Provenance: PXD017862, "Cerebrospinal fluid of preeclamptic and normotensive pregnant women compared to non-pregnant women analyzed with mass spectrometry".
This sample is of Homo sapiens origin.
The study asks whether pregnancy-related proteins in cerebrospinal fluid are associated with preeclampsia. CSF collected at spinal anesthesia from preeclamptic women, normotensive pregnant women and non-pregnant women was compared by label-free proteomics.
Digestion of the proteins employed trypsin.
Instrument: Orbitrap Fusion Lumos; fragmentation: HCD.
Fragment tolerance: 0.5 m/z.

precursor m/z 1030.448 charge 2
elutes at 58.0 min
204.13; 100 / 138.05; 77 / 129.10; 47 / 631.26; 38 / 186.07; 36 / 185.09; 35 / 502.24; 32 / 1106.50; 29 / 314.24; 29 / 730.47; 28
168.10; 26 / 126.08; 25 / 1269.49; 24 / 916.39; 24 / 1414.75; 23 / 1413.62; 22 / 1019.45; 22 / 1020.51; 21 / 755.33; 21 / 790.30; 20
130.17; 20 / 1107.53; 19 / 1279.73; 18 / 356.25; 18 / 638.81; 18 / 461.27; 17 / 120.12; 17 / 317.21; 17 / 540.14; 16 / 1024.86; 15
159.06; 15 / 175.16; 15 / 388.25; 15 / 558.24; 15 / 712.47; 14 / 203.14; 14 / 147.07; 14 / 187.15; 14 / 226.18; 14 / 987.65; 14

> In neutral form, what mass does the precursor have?
Evaluating 2 × (m/z − 1.00728) gives 2058.881 Da.

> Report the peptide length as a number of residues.
It contains 19 residues.

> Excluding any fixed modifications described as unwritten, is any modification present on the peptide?
No.

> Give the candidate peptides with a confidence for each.
TTEEDAGSYSCWVENAIGK
Reliability: 0.99

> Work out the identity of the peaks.
y_2 (204.13), y_1-H2O (129.10), y_6 (631.26), y_2-H2O (186.07), b_2-H2O (185.09), y_5 (502.24), y_10 (1106.50), b_3-H2O (314.24), y_7 (730.47), y_11 (1269.49), y_8 (916.39), y_13 13C (1414.75), y_13 (1413.62), y_9 (1019.45), y_10 13C (1107.53), b_4 (461.27), y_3 (317.21), immonium W (159.06), a_2 (175.16), y_4 (388.25), b_5-H2O (558.24), b_2 (203.14), y_1 (147.07)